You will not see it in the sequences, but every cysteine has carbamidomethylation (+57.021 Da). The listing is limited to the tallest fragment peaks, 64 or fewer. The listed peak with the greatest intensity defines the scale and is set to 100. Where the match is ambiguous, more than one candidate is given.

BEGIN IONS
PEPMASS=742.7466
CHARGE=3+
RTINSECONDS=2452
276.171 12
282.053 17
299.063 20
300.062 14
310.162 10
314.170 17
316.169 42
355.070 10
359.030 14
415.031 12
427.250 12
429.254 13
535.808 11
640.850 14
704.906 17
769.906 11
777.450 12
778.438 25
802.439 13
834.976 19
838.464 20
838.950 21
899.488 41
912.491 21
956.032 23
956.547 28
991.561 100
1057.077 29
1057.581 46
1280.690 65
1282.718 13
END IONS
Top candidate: IMALELFKPFIYNKLEEK (confidence 90%)
Mods: none | Elemental formula: C107H168N22O27S | Monoisotopic mass: 2225.2170 Da | Mass error: +0.4 ppm | Explained intensity: 64% | Source protein: DNA-directed RNA polymerase subunit beta' (rpoC, Q1D7U2) | Residues: 372-389 | Species: Myxococcus xanthus | Precursor neutral mass: 2225.218 Da
Peaks accounted for: int. FK 276.171 | int. ALE 314.170 | b3 316.169 | b4 429.254 | y10++ 640.850 | y11++ 704.906 | y12++ 778.438 | y13++ 834.976 | y14++ 899.488 | y15++ 956.032 | y16++ 991.561 | y17++ 1057.077 | y17++ isotope 1057.581 | y10 1280.690

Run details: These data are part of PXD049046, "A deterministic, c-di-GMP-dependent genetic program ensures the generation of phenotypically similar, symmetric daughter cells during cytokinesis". The analysed material came from Myxococcus xanthus. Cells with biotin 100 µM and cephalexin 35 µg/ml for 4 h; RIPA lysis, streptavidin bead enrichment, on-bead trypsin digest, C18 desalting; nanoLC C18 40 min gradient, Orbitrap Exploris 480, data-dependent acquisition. Experimental condition: material: cells; treatment: biotin 100 µM and cephalexin 35 µg/ml; time: 4 h; medium: 1% CTT liquid medium; extract: streptavidin enrichment of biotinylated proteins, on-bead tryptic digest. The sample was digested using trypsin. The instrument was Orbitrap Exploris 480, and the fragmentation method was HCD.